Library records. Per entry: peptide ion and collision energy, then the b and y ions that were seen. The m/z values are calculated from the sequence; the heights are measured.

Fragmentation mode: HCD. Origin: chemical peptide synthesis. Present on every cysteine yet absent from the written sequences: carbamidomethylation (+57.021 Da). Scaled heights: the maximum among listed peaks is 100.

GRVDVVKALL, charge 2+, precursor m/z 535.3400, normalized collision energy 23
132.102 3 y1
214.130 1 b2
245.186 13 y2
316.223 5 y3
377.732 6 b7(2+)
413.251 46 b8(2+)
428.225 7 b4
444.318 7 y4
469.793 100 b9(2+)
527.294 6 b5
543.386 1 y5
626.362 38 b6
642.455 3 y6
754.457 29 b7
825.494 12 b8

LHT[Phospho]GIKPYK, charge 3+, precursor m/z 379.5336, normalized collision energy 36
147.113 47 y1
204.118 19 y3(2+)
251.150 100 b2
268.166 1 y4(2+)
310.176 68 y2
407.229 93 y3
432.164 2 b3
489.186 10 b4
512.255 1 y8(2+)
535.324 13 y4
602.270 2 b5
705.429 6 y6

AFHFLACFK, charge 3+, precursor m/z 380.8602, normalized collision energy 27
147.113 20 y1
227.610 4 y3(2+)
263.128 4 y4(2+)
294.181 48 y2
356.172 46 b3
454.212 67 y3
461.734 85 y7(2+)
503.240 24 b4
525.249 100 y4
535.268 42 y8(2+)
616.324 19 b5
638.333 33 y5
687.361 5 b6
785.401 92 y6

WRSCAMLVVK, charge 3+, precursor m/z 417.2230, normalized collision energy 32
147.113 100 y1
173.128 28 y3(2+)
246.181 54 y2
295.629 7 b4(2+)
343.188 9 b2
345.250 20 y3
458.334 33 y4
532.291 13 y9(2+)
589.374 21 y5
590.250 22 b4
661.287 41 b5
792.328 17 b6
905.412 5 b7

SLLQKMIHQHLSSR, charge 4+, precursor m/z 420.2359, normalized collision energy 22
201.123 11 b2
231.637 1 y4(2+)
349.183 5 y3
406.225 1 b10(3+)
412.893 2 y10(3+)
432.725 5 y7(2+)
455.579 8 y11(3+)
462.267 2 y4
489.267 2 y8(2+)
493.273 100 y12(3+)
530.968 9 y13(3+)
554.788 4 y9(2+)
599.326 1 y5
608.835 4 b10(2+)
618.835 14 y10(2+)

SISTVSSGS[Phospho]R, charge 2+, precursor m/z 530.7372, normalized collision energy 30
175.119 21 y1
201.123 72 b2
288.155 17 b3
336.639 3 y6(2+)
389.203 7 b4
430.679 3 y8(2+)
486.171 9 y4
573.203 56 y5
575.304 9 b6
672.271 22 y6
773.319 20 y7
860.351 100 y8

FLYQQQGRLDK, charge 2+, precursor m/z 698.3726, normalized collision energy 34
147.113 13 y1
261.160 68 b2
262.140 10 y2
424.223 10 b3
486.765 8 y8(2+)
568.296 39 y9(2+)
588.346 31 y5
624.838 17 y10(2+)
716.405 46 y6
844.464 75 y7
972.522 62 y8
1021.521 9 b8
1135.585 100 y9
1248.670 7 y10
1249.632 13 b10

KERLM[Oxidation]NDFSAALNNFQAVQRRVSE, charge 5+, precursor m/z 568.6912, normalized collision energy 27
148.060 5 y1
379.850 1 b9(3+)
407.223 3 y10(3+)
427.208 3 b11(3+)
437.249 2 y7(2+)
445.237 2 y11(3+)
452.221 7 b7(2+)
472.767 12 y8(2+)
483.252 2 y12(3+)
520.946 3 y13(3+)
525.755 9 b8(2+)
536.797 37 y9(2+)
540.931 3 b14(3+)
568.304 22 y15(3+)
569.271 25 b9(2+)
604.790 57 b10(2+)
610.331 42 y10(2+)
640.309 100 b11(2+)
667.352 49 y11(2+)
696.851 18 b12(2+)
724.374 87 y12(2+)
753.872 8 b13(2+)
780.916 16 y13(2+)
810.894 5 b14(2+)
816.434 7 y14(2+)
851.953 2 y15(2+)
903.435 1 b7